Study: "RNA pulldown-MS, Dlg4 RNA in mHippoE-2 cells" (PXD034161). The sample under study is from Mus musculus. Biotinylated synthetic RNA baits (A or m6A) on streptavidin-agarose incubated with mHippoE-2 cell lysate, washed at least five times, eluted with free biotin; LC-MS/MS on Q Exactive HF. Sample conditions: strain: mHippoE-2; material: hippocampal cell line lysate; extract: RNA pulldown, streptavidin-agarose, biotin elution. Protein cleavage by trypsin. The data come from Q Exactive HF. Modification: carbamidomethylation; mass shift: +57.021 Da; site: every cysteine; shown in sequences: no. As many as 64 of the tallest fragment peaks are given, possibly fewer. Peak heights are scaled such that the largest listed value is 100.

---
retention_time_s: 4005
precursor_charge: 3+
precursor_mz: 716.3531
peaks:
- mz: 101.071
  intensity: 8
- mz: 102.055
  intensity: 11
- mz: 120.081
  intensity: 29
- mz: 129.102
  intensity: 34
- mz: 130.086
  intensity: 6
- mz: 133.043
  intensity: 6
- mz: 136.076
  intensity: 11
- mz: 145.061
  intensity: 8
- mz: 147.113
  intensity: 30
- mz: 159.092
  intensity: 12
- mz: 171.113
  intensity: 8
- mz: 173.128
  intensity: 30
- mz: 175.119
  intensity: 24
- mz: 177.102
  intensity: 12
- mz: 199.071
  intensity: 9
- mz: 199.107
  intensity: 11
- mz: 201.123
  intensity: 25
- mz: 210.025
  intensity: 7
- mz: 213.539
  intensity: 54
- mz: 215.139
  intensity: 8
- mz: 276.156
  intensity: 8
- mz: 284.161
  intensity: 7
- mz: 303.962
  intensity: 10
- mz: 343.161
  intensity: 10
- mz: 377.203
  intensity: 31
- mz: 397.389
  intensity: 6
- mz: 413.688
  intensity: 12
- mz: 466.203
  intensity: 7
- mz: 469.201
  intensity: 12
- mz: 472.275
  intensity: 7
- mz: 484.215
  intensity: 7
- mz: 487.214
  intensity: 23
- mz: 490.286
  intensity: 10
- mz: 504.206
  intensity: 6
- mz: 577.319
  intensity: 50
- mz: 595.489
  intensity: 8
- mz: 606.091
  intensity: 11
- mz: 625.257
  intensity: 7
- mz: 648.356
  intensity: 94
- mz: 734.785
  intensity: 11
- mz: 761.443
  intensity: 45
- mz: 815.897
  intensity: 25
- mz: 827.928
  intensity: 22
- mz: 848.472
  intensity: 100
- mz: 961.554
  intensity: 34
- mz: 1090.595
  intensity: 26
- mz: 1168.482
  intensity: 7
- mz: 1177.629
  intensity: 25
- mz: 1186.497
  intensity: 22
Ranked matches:
#1 GSPTGSSPNNASELSLASLTEK (0.99)
Elemental formula: C88H147N25O37
Calculated mass: 2146.0390 Da
Precursor mass error: -0.7 ppm
Backbone bonds with an ion: 14 of 21
Source protein: Cytospin-B (Specc1, Q5SXY1)
Protein positions: 354-375
Protein's organism: Mus musculus
Ions assigned: 147.113 y1; 276.156 y2; 377.203 y3; 490.286 y4; 577.319 y5; 648.356 y6; 761.443 y7; 848.472 y8; 961.554 y9; 1090.595 y10; 1177.629 y11; 145.061 b2; 343.161 b4; 487.214 b6; 1186.497 b13; 129.102 y1-H2O; 130.086 y1-NH3; 472.275 y4-H2O; 469.201 b6-H2O; 1168.482 b13-H2O; 171.113 int PT-CO; 173.128 int LS-CO; 199.107 int PT; 201.123 int LS; 215.139 int LT; 484.215 int PNNAS; 102.055 imm(E)